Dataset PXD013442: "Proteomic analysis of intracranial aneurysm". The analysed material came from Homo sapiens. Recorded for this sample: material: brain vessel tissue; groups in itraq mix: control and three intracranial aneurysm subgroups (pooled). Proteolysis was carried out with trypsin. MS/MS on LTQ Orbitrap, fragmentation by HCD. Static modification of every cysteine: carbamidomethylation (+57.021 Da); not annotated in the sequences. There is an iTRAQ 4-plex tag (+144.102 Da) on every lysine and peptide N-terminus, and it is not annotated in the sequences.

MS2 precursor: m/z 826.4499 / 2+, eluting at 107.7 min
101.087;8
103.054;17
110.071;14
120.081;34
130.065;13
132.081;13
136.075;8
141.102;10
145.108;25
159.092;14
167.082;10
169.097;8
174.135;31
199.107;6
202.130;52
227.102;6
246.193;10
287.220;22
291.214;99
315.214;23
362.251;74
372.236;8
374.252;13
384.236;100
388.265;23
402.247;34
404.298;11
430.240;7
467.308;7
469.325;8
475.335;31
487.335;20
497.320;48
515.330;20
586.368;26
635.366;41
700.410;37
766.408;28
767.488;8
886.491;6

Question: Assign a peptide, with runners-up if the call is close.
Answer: GISLANWMCLAK
Confidence: very high

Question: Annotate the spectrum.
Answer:
145.108  whole tag
159.092  immonium W
174.135  a1
202.130  b1
287.220  a2
291.214  y1
315.214  b2
362.251  y2
374.252  a3
384.236  b3-H2O
402.247  b3
475.335  y3
487.335  a4
497.320  b4-H2O
515.330  b4
586.368  b5
635.366  y4
700.410  b6
766.408  y5
886.491  b7

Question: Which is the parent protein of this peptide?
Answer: Lysozyme C (LYZ, P61626), residues 40 to 51.